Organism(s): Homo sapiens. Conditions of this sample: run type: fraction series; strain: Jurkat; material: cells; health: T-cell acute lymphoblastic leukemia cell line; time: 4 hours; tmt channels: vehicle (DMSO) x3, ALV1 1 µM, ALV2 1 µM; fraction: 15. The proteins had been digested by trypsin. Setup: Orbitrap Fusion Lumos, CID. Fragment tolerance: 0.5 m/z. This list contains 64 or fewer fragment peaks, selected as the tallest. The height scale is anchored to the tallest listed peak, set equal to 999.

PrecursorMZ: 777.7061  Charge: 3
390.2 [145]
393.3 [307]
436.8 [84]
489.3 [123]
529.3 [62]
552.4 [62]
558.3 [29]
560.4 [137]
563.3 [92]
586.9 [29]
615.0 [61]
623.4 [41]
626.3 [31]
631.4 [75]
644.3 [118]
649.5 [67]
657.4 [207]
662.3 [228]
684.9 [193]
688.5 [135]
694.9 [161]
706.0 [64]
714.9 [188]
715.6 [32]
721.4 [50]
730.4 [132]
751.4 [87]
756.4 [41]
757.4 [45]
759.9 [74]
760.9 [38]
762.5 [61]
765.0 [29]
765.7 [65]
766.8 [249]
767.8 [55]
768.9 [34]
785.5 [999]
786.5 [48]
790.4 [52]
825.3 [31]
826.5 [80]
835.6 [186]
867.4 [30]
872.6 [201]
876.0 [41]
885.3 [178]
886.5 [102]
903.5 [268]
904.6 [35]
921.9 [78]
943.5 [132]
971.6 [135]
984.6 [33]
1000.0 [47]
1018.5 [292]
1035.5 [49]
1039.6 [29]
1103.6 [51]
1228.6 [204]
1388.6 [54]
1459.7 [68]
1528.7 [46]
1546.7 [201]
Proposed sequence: DGADGFVQLDPLC(+57.02)ASPGAAVGASR
Reliability: high, 99%
Mods: carbamidomethylation on C13
Precursor error: +0.2 ppm
Organism: Homo sapiens
Observed mass: 2330.096 Da
Annotation:
- y4+, 390.2
- y5+ +V, 489.3
- y6+ +A, 560.4
- y7+ +A, 631.4
- y8+ +G, 688.5
- y9+ +P, 785.5
- y9++, 393.3
- y10+ +S, 872.6
- y10++, 436.8
- y11+ +A, 943.5
- y12+ +C(+57.02), 1103.6
- y12++, 552.4
- y14++ +PL, 657.4
- y15++ +D, 714.9
- y17++ +QL, 835.6
- y18++ +V, 885.3
- b6+, 563.3
- b7+ +V, 662.3
- b8+ +Q, 790.4
- b9+ +L, 903.5
- b10+ +D, 1018.5
- b12+ +PL, 1228.6
- b12++, 615.0
- b13+ +C(+57.02), 1388.6
- b13++, 694.9
- b14+ +A, 1459.7
- b14++, 730.4
- b15+ +S, 1546.7
- b19++, 921.9
- b20++ +V, 971.6
- b21++ +G, 1000.0
- y15-H2O++, 706.0
- y17-H2O++, 826.5
- y18-H2O++, 876.0
- b7-H2O+, 644.3
- b14-H2O++, 721.4
- b15-H2O+, 1528.7
- b15-H2O++, 765.0
- y9+ iso1, 786.5
- b9+ iso1, 904.6